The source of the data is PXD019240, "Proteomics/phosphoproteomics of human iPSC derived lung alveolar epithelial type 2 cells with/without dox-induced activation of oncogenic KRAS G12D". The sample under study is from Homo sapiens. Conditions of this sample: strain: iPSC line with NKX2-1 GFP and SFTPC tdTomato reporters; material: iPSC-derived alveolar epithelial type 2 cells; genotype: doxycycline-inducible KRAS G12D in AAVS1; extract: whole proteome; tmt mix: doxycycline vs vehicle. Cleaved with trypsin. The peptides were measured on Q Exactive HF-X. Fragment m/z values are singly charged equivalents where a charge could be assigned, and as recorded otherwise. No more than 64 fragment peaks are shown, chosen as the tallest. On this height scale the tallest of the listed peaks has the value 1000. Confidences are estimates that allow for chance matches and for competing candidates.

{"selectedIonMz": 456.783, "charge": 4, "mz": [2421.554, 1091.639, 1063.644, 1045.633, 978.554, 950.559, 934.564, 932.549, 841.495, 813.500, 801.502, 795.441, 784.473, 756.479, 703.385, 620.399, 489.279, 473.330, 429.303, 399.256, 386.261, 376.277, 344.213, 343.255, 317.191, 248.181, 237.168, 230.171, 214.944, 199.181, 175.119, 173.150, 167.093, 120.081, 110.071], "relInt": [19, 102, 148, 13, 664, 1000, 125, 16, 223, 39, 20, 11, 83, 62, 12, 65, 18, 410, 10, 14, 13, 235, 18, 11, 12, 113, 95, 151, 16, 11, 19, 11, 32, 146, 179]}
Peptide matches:
1. [+229.1629]-ITNSSFVLIFPK[+229.1629]: toss-up, 55%
2. [+229.1629]-ITNSSFVLIPFK[+229.1629]: long shot, 20%
Two adjacent residues could be the other way round.
Measured neutral mass: 1823.103 Da
Assigned peaks (first sequence): 120.08 [immonium F], 230.17 [cleaved tag], 237.17 [y2^2], 343.26 [b1], 376.28 [y1], 473.33 [y2], 620.40 [y3], 950.56 [a7], 978.55 [b7], 1063.64 [a8], 1091.64 [b8]